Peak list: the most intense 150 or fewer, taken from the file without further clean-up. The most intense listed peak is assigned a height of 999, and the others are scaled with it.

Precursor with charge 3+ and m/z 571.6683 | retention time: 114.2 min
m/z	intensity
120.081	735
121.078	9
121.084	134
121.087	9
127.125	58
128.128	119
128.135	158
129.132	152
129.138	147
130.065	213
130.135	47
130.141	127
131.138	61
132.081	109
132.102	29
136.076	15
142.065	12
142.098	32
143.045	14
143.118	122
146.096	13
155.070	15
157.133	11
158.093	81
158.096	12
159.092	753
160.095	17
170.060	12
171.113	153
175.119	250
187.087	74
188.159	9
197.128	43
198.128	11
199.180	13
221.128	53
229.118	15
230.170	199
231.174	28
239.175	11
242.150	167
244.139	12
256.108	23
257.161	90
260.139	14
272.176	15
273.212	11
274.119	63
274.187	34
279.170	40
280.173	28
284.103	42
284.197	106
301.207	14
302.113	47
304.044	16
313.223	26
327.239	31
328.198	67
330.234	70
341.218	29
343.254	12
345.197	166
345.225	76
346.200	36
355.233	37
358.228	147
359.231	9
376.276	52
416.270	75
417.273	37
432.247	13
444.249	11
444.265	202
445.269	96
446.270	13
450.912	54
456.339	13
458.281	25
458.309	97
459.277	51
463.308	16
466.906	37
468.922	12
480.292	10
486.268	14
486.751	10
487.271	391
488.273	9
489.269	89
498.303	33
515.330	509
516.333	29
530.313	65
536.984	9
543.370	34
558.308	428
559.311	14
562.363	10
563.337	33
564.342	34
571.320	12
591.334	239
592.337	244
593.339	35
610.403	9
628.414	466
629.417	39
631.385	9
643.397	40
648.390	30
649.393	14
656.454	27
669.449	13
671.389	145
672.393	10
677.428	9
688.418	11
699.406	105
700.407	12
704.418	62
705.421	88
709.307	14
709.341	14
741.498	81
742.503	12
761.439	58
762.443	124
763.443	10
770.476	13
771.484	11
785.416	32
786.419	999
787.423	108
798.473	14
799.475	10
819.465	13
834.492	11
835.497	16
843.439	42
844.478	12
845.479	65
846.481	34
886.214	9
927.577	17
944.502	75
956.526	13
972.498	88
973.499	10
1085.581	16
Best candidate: (tmt)-QEAIDWLLGLAVR
Estimated confidence: 99%
Calculated monoisotopic mass: 1711.9824 Da
Error: +0.4 ppm
Share of listed intensity explained: 62%
Backbone bonds with an ion: 12 of 12
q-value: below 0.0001
Source protein: RNA transcription, translation and transport factor protein (RTRAF, Q9CQE8)
Location: 77-89
Neutral mass: 1711.983 Da
Residues the ladder does not order: none
Peak assignments: y1 175.12, y2 274.19, y3 345.23, y4 458.31, y5 515.33, y6 628.41, y7 741.50, y8 927.58, b1 358.23, b2 487.27, b3 558.31, b4 671.39, b5 786.42, b6 972.50, b7 1085.58, y1-NH3 158.09, y2-NH3 257.16, y3-NH3 328.20, y5-NH3 498.30, a1 330.23, a2 459.28, a3 530.31, a4 643.40, a6 944.50, int(LG-CO) 143.12, int(LG) 171.11, int(ID) 229.12, int(GLA) 242.15, int(DW-CO) 274.12, int(LLG) 284.20, int(DW) 302.11, int(GLAV) 341.22, int(LGLA) 355.23, imm W 159.09, whole tag 230.17, reporter ion 127.13, reporter ion 128.13, reporter ion 128.14, reporter ion 129.13, reporter ion 129.14, reporter ion 130.14, reporter ion 130.14, reporter ion 131.14, imm W 13C 160.10, whole tag 13C 231.17, b1 13C 359.23, b2 13C 488.27, y5 13C 516.33, b3 13C 559.31, y6 13C 629.42, b4 13C 672.39, y7 13C 742.50, b5 13C 787.42, b6 13C 973.50

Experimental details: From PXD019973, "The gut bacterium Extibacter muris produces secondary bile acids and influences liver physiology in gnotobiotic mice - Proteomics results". The sample analysed here came from Mus musculus. Sample details: material: liver. Proteolysis: trypsin. Recorded on Q Exactive HF.